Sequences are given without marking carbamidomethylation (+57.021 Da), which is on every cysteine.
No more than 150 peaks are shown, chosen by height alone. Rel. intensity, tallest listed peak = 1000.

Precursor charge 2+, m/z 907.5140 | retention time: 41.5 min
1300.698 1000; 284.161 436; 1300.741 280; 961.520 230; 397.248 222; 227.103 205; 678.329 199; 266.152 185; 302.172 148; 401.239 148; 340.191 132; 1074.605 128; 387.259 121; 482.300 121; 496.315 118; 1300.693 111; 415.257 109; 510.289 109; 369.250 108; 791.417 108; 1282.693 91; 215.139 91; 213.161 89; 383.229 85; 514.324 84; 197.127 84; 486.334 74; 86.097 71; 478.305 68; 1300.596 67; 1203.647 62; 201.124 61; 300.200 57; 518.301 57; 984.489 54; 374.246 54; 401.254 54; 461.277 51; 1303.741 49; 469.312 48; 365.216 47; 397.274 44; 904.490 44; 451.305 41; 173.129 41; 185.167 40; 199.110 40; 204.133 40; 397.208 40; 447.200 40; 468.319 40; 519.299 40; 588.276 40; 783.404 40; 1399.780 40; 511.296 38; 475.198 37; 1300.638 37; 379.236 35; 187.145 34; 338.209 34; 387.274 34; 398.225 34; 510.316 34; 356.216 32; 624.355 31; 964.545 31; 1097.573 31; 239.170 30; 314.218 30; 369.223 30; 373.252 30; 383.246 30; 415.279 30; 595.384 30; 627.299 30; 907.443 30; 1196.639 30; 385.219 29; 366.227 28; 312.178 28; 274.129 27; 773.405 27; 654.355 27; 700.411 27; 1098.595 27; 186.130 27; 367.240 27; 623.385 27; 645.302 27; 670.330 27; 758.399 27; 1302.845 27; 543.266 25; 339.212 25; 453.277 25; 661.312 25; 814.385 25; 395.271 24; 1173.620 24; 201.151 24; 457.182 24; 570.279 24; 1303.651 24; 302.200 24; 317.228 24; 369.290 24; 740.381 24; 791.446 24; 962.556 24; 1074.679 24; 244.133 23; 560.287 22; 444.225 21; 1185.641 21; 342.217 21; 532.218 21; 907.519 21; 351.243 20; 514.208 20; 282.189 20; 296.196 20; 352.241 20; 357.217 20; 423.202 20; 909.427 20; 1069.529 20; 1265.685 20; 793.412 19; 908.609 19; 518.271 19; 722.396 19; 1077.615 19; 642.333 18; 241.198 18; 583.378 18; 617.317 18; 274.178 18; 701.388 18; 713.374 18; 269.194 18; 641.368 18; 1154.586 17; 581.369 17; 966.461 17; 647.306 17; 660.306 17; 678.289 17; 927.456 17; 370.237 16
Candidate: LTSIVPEIGIICGSGLGK
Match probability: 99%
Chemical formula: C80H140N20O25S | Calculated monoisotopic mass: 1813.0019 Da | Error: +6.4 ppm | Bond coverage: 14 of 17 | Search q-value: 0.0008
Fragment assignments: 204.133 -> y2, 374.246 -> y4, 461.277 -> y5, 518.301 -> y6, 678.329 -> y7, 791.417 -> y8, 904.490 -> y9, 961.520 -> y10, 1074.605 -> y11, 1203.647 -> y12, 1300.693 -> y13, 1399.780 -> y14, 215.139 -> b2, 302.172 -> b3, 415.257 -> b4, 514.324 -> b5, 660.306 -> y7-H2O, 661.312 -> y7-NH3, 773.405 -> y8-H2O, 1185.641 -> y12-H2O, 1282.693 -> y13-H2O, 642.333 -> y13-NH3++, 791.446 -> y16-H2O++, 197.127 -> b2-H2O, 284.161 -> b3-H2O, 397.248 -> b4-H2O, 496.315 -> b5-H2O, 187.145 -> a2, 274.178 -> a3, 486.334 -> a5, 907.519 -> prec++, 340.191 -> internal-PEI, 397.208 -> internal-PEIG, 401.239 -> internal-TSIV, 86.097 -> immonium L/I, 519.299 -> y6 isotope

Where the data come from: Species sampled: Schistosoma haematobium. First in-depth proteomic characterisation of Schistosoma haematobium extracts that interact with the host: adult excretory/secretory products, adult tegument, egg excretory/secretory products and soluble egg antigens. Adult ES, tegument and egg ES were fractionated by OFFGEL electrophoresis into 24 fractions per replicate, while soluble egg antigen samples were digested in solution; numbers of replicates differ between extracts. Sample conditions: run type: fraction series; strain: Egyptian strain; extract: OFFGEL fraction, trypsin digest; fraction: 11. Proteins were digested with trypsin. Instrument = TripleTOF 5600.